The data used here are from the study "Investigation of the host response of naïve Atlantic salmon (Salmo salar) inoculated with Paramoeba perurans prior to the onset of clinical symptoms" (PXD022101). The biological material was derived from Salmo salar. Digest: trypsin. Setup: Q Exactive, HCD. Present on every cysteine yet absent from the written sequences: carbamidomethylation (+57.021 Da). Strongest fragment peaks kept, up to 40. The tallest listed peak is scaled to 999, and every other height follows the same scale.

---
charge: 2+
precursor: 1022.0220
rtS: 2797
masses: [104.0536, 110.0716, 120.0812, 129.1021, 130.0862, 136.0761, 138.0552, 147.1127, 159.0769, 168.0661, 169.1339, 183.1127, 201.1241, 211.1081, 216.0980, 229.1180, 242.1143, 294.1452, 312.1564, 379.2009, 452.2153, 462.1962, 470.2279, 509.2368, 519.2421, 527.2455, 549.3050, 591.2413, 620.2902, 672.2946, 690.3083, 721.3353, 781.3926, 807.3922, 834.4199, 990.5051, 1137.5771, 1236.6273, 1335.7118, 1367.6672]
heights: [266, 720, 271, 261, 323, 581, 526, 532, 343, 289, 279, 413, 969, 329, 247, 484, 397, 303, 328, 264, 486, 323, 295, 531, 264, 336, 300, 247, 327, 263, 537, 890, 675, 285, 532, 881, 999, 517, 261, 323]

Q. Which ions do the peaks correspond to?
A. [(147.11, "y(1) +K"), (519.24, "y(4) +ENE"), (620.29, "y(5) +T"), (721.34, "y(6) +T"), (834.42, "y(7) +I"), (990.51, "y(9) +GV"), (1137.58, "y(10) +F"), (1335.71, "y(12) +VV"), (229.12, "b(2) +EV"), (807.39, "b(8)"), (129.10, "y(1)-18"), (130.09, "y(1)-17"), (211.11, "b(2)-18"), (312.16, "b(3)-18"), (470.23, "b(5)-18"), (527.25, "b(6)-18"), (690.31, "b(7)-18"), (201.12, "a(2)"), (159.08, "internal TG"), (216.10, "internal GTG"), (120.08, "immonium F"), (136.08, "immonium Y")]

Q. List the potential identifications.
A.
  EVTGTGYVVFGVITTENEK 99%

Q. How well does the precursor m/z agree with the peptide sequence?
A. Error in ppm: +4.2 (calculated m/z 1022.0177).

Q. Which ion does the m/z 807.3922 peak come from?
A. The ion observed at m/z 807.3922 is b(8). It represents the first 8 residues (EVTGTGYV), charge 1+.

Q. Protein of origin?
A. Complement C3 (LOC106597357, A0ABM3ETG5), residues 278 to 296; the same sequence is also encoded elsewhere (other genes: 1).